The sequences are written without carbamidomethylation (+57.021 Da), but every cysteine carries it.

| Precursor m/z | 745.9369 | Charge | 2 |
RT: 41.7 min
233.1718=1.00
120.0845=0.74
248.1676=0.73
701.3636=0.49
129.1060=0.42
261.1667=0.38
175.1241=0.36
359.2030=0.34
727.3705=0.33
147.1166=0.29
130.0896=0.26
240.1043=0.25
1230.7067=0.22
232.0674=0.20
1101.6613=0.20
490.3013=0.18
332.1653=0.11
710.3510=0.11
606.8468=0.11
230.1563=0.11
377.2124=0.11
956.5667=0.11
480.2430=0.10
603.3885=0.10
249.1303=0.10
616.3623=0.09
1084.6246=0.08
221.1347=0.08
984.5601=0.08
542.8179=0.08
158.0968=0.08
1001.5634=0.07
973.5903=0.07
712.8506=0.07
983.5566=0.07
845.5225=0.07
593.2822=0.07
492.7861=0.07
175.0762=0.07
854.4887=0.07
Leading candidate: FLEQKNKLLETK
Reliability: 90%
PTMs: none
Formula: C68H115N17O20
Calculated monoisotopic mass: 1489.8504 Da
Mass error: +5.9 ppm
Backbone bonds with an ion: 5 of 11
From protein: Keratin, type II cuticular Hb2 (KRT82, Q9NSB4)
Position in protein: 140-151
Taxon: Homo sapiens
Neutral mass: 1489.859 Da
Fragment ions:
492.7861 → b8-NH3 2+
542.8179 → y9-NH3 2+
606.8468 → y10-H2O 2+
845.5225 → y7
956.5667 → y8-NH3
973.5903 → y8
983.5566 → b8-H2O
984.5601 → b8-NH3
1001.5634 → b8
1084.6246 → y9-NH3
1101.6613 → y9
1230.7067 → y10

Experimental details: The analysed material came from Homo sapiens. Protease for the digest: trypsin. Fragmentation mode: HCD.